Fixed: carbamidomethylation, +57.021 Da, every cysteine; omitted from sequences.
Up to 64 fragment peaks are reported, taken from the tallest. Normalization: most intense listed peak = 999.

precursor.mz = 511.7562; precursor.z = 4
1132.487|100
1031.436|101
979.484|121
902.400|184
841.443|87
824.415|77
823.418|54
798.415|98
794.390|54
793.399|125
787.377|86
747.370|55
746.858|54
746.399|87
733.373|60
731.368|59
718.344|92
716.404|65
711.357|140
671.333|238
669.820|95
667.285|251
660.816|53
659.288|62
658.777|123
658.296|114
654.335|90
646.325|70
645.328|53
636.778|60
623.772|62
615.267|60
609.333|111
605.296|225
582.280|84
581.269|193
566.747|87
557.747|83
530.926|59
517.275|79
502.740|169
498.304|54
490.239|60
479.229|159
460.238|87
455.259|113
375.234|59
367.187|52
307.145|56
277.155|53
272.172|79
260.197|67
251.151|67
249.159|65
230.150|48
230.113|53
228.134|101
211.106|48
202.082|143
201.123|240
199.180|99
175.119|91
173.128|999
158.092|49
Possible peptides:
#1 TKAPGPGPEGGSSLHPNPTDK [probable, 90%]
Chemical formula: C87H138N26O31 | Theoretical neutral mass: 2043.0021 Da | Precursor error: -3.1 ppm | Bond coverage: 8 of 20 | Neutral mass: 2042.996 Da
Assigned peaks: y4 (460.24) | y6 (671.33) | y12(2+) (605.30) | y13(2+) (669.82) | y14(2+) (718.34) | y14(3+) (479.23) | y15(2+) (746.86) | b2 (230.15) | b5 (455.26) | b5(2+) (228.13) | b7 (609.33) | y13-H2O(2+) (660.82)
Likely interfering peptide: SLSNTEDECTHLK [z=3] - b2 (201.12) | y2 (260.20) | y4 (498.30) | y6 (787.38) | y7 (902.40) | y9 (1132.49)

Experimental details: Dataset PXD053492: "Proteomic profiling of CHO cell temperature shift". The origin of the sample is Cricetulus griseus. Conditions of this sample: strain: CHO-K1 (monoclonal antibody producing); material: cells; medium: SFM-II; treatment: 37 °C (no shift). The digesting enzyme was trypsin. Precursors were fragmented using HCD; instrument: Orbitrap Eclipse.